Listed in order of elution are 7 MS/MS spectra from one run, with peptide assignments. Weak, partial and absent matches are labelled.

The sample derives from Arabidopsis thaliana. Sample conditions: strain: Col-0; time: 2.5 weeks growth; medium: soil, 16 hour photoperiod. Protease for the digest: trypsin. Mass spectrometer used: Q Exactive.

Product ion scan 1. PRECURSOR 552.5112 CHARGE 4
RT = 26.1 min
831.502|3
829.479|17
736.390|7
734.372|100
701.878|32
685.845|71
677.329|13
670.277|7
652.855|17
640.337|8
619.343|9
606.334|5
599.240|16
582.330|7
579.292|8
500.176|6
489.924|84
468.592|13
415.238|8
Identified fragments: 619.34 y5, 829.48 y7 +PI, 415.24 y7(2+), 500.18 b4, 599.24 b5 +V, 670.28 b6 +A
Likeliest peptide: AKM(ox)EVATDEDFTPIKQDTK with an aluminium ion in place of three protons (+23.958 Da) (unlocalised) (uncertain)
Neutral mass: 2206.016 Da

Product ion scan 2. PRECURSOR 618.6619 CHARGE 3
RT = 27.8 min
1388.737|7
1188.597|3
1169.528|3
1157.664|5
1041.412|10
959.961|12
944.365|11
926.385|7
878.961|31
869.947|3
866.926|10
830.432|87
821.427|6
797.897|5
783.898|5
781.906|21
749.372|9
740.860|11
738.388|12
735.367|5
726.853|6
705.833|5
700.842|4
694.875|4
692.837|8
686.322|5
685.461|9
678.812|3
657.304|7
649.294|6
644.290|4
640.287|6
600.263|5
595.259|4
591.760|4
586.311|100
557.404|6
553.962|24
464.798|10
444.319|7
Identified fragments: 444.32 y4, 557.40 y5 +I, 685.46 y6 +Q, 464.80 y8(2+) +DK, 1157.66 y11 +GGD, 1388.74 y14 +SGS, 694.88 y14(2+), 738.39 y15(2+) +S, 781.91 y16(2+) +S, 830.43 y17(2+) +P, 878.96 y18(2+) +P, 586.31 y18(3+), 926.39 b11, 1041.41 b12 +D, 1169.53 b13 +K, 649.29 b14(2+) +Q, 705.83 b15(2+) +I, 797.90 b17(2+) +AL, 821.43 y17-H2O(2+), 869.95 y18-H2O(2+), 640.29 b14-H2O(2+)
Likeliest peptide: PPPSSSGSGGDDKQIALLK (secure)
Neutral mass: 1852.964 Da

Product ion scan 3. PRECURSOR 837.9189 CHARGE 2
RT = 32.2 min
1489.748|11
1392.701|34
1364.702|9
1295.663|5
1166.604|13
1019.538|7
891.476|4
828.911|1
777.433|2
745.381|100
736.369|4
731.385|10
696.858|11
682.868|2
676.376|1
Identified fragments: 777.43 y6, 891.48 y7 +N, 1019.54 y8 +Q, 1166.60 y9 +F, 1295.66 y10 +E, 1392.70 y11 +P, 696.86 y11(2+), 1489.75 y12 +P, 745.38 y12(2+), 736.37 y12-H2O(2+), 828.91 precursor-H2O(2+)
Likeliest peptide: NAPPEFQNTK(fo)LMTR (uncertain); else NAPPEFQNTKLMT(fo)R (outside chance); else NAPPEFQNT(fo)KLMTR (outside chance)
Neutral mass: 1673.823 Da

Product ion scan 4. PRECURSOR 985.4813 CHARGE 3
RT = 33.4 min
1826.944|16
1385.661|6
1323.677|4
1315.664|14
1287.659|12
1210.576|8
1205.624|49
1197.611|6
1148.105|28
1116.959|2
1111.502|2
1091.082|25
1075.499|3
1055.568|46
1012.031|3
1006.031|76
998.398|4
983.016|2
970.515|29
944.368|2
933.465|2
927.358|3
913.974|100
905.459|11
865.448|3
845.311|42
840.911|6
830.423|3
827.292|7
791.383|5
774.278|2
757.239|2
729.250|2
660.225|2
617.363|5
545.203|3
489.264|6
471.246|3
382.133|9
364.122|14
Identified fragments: no ion series assigned
Likeliest peptide: none found
Neutral mass: 2953.422 Da

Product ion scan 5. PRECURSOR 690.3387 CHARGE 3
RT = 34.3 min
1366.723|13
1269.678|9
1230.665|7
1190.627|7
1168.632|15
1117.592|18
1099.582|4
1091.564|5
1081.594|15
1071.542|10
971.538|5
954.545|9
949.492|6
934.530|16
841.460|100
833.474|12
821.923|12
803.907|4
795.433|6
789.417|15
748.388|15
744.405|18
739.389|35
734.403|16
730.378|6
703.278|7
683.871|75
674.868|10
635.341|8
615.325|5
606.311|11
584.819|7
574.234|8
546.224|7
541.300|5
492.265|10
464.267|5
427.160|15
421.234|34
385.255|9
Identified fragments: 606.31 y6, 734.40 y7 +K, 833.47 y8 +V, 934.53 y9 +T, 1081.59 y10 +F, 541.30 y10(2+), 1168.63 y11 +S, 584.82 y11(2+), 1269.68 y12 +T, 635.34 y12(2+), 1366.72 y13 +P, 683.87 y13(2+), 748.39 y14(2+) +E, 821.92 y15(2+) +F, 427.16 b3 +KFC(triox), 574.23 b4 +F, 703.28 b5 +E, 674.87 y13-H2O(2+), 739.39 y14-H2O(2+)
Likeliest peptide: KFC(triox)FEPTSFTVKADSVSK (uncertain)
Neutral mass: 2067.994 Da

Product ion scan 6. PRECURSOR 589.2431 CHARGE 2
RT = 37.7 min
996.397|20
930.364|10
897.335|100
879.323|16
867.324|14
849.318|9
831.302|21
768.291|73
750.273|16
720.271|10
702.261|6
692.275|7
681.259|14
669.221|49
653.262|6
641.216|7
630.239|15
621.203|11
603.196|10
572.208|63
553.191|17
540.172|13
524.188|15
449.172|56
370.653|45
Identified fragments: 669.22 b5, 768.29 b6 +V, 897.34 b7 +E, 996.40 b8 +V, 750.27 b6-H2O, 879.32 b7-H2O
Likeliest peptide: SEQWNVEVY and an aluminium ion in place of three protons (+23.958 Da), position not fixed by the fragments (probable)
Neutral mass: 1176.472 Da

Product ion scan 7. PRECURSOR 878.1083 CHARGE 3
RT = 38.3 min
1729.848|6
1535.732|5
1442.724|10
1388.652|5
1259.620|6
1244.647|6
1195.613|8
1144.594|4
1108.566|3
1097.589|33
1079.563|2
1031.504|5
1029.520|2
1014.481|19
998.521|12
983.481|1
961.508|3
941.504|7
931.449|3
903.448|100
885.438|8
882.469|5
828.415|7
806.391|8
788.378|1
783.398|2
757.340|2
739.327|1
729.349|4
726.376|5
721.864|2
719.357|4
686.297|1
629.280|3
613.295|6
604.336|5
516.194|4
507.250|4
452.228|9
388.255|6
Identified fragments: 388.26 y4, 604.34 y6 +TD, 719.36 y7 +D, 806.39 y8 +S, 903.45 y9 +P, 452.23 y9(2+), 1031.50 y10 +Q, 1144.59 y11 +L, 1259.62 y12 +S(fo), 1388.65 y13 +E, 1535.73 y14 +F, 729.35 b7, 828.42 b8 +V, 941.50 b9 +I, 998.52 b10 +G, 1097.59 b11 +V, 1244.65 b12 +F, 1729.85 b16, 788.38 y8-H2O, 885.44 y9-H2O, 1014.48 y10-NH3, 507.25 y10-H2O(2+), 1079.56 b11-H2O, 516.19 internal PSDTD, 629.28 internal PSDTDL
Likeliest peptide: SKPETGEVIGVFES(fo)LQPSDTDLGAK (probable)
Neutral mass: 2631.303 Da